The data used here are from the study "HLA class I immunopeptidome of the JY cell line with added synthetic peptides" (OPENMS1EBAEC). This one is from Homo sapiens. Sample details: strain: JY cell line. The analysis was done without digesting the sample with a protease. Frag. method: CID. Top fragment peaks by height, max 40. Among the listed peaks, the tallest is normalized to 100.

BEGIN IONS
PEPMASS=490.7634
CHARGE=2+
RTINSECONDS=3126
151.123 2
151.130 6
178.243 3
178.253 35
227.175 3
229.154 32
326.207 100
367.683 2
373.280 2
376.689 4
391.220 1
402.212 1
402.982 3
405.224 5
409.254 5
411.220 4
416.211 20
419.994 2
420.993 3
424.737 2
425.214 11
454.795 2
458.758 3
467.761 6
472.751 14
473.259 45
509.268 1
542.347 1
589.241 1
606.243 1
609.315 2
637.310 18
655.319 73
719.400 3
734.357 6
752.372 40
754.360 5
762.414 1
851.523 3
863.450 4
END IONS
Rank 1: GPHISYPPL (98%)
PTMs: none
Elemental formula: C47H69N11O12
Calculated monoisotopic mass: 979.5127 Da
Share of listed intensity explained: 65%
Backbone bonds with an ion: 4 of 8
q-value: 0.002
Measured neutral mass: 979.512 Da
Order not fixed by the main ion series: G1-I4, S5-Y6
Identified fragments: y2 (229.15); y3 (326.21); b7-H2O^2 (367.68); b7^2 (376.69); b4 (405.22); b8-H2O^2 (416.21); b8^2 (425.21); b6-H2O (637.31); b6 (655.32); b7-H2O (734.36); b7 (752.37)